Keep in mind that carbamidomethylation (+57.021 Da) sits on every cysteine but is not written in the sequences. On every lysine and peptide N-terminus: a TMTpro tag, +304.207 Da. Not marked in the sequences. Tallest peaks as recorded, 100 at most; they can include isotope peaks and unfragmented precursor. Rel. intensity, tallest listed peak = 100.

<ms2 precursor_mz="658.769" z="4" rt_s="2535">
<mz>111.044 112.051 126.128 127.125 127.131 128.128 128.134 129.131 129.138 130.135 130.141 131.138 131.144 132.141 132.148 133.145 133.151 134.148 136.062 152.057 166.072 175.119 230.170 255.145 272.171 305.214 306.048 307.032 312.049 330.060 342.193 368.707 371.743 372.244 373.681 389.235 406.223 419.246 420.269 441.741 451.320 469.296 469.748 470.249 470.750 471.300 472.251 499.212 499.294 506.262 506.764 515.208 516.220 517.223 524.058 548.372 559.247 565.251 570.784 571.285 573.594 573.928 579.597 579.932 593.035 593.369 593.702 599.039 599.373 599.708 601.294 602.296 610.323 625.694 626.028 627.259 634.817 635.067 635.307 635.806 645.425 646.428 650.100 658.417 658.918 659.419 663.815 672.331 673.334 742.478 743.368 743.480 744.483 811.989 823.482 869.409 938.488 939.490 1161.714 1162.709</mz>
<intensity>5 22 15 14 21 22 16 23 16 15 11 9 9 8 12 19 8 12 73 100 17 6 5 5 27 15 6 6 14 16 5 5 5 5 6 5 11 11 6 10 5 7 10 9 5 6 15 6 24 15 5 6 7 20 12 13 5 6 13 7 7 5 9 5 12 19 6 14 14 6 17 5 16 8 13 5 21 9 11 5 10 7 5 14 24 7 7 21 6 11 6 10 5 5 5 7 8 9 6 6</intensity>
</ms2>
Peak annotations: 175.119 y1 +R; 272.171 y2 +P; 472.251 y4 +AE; 601.294 y5 +E; 672.331 y6 +A; 743.368 y7 +A; 499.294 b2 +GH; 342.193 b4^2+ +PS; 406.223 b6^2+ +AG; 441.741 b7^2+ +A; 506.262 b8^2+ +E; 570.784 b9^2+ +E; 635.307 b10^2+ +E; 663.815 b11^2+ +G; 255.145 y2-NH3; 869.409 y9-H3PO4; 368.707 b5-H2O^2+; 471.300 a2; 305.214 whole tag; 126.128 reporter; 127.125 reporter; 127.131 reporter; 128.128 reporter; 128.134 reporter; 129.131 reporter; 129.138 reporter; 130.135 reporter; 130.141 reporter; 131.138 reporter; 131.144 reporter; 132.141 reporter; 132.148 reporter; 133.145 reporter; 133.151 reporter; 134.148 reporter; 506.764 b8^2+ M+1; 571.285 b9^2+ M+1; 602.296 y5 M+1; 635.806 b10^2+ M+1; 673.334 y6 M+1
Ranking:
  GHPSAGAEEEGGS(+79.97)DGS(+79.97)AAEAEPR	0.99
PTMs: phosphorylation on S13 and phosphorylation on S16 | Molecular formula: C93[13C]7H157N29[15N]2O48P2 | Theoretical neutral mass: 2631.0448 Da | Bond coverage: 14 of 22 | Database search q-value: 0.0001 | Measured neutral mass: 2631.047 Da

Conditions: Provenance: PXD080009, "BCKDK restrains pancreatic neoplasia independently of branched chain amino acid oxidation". Origin (species): Mus musculus. Pancreas ground under liquid nitrogen, lysed with SDC, S-trap tryptic digestion, TMTpro 16-plex labelling, Fe-NTA phosphopeptide enrichment, nanoLC Orbitrap Fusion Lumos with FAIMS, DDA hrMS2. The sample: material: pancreas tissue; extract: phosphopeptide enrichment (Fe-NTA). Cleaved with trypsin. The instrument in this experiment was Orbitrap Fusion Lumos; ions were fragmented by HCD.